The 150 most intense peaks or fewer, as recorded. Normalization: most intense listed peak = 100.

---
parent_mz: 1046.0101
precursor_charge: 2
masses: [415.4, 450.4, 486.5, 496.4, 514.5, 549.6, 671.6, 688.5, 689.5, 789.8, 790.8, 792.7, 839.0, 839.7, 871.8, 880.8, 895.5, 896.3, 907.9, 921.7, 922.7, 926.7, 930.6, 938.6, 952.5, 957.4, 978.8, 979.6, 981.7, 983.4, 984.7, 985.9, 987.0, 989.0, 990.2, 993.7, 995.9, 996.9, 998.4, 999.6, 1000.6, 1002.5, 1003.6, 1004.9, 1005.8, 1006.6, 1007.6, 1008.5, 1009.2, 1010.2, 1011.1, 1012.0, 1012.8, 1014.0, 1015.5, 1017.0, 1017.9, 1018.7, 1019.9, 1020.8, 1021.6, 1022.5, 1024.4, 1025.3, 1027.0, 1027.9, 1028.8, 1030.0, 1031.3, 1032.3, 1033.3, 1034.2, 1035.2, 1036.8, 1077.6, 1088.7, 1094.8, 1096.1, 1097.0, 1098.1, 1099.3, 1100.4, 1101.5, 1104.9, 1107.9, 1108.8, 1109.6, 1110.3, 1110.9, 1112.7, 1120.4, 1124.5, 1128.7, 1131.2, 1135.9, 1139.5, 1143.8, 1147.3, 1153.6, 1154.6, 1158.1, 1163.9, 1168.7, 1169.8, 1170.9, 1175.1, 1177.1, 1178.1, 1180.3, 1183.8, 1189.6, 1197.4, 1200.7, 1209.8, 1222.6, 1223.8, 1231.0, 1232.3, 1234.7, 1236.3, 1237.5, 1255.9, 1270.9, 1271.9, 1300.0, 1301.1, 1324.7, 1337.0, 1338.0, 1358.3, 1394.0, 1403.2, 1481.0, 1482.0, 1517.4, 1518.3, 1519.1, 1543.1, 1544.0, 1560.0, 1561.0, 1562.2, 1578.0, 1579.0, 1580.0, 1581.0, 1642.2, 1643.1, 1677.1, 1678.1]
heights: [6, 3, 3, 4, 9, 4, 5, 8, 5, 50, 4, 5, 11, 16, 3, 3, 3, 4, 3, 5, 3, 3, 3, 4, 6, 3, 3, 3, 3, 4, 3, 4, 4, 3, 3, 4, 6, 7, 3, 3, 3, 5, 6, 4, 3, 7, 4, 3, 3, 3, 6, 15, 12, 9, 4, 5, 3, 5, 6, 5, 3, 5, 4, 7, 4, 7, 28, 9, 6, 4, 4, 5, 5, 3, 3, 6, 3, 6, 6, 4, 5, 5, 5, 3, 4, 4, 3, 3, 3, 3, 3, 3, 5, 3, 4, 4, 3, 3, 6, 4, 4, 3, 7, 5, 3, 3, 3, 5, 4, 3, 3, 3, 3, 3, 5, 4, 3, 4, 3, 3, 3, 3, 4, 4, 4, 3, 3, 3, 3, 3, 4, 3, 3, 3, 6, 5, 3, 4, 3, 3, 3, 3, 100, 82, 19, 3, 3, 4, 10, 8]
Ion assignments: y(4) at 549.6 | y(6) +GW at 792.7 | y(7) +E at 921.7 | y(8) +D at 1036.8 | y(9) +A at 1107.9 | y(14) at 1578.0 | y(14)^2 at 789.8 | y(15) +V at 1677.1 | y(15)^2 at 839.0 | b(5) at 514.5 | b(10) at 984.7 | b(16) at 1642.2 | y(14)-H2O at 1560.0 | y(7) isotope at 922.7 | y(14) isotope at 1579.0 | b(16) isotope at 1643.1 | y(15) isotope at 1678.1
Matches:
1. STIIVPSGNDADEGWVQFR	firm, 99%
Molecular formula: C92H139N25O31; Matched intensity: 34%; Bonds covered: 8 of 18; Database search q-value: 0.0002; Neutral mass: 2090.006 Da; Stretches of unproven order: S1-I4, P6-D10, G14-W15, Q17-R19

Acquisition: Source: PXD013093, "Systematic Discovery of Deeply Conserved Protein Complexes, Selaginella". organism=Selaginella moellendorffii. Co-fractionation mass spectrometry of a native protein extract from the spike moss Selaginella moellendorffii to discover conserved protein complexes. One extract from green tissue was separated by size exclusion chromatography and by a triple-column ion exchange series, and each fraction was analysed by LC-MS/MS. Protease for the digest: trypsin. The measurements were made on Orbitrap Fusion Lumos. Low-resolution MS/MS; allow 0.5 m/z on fragment masses.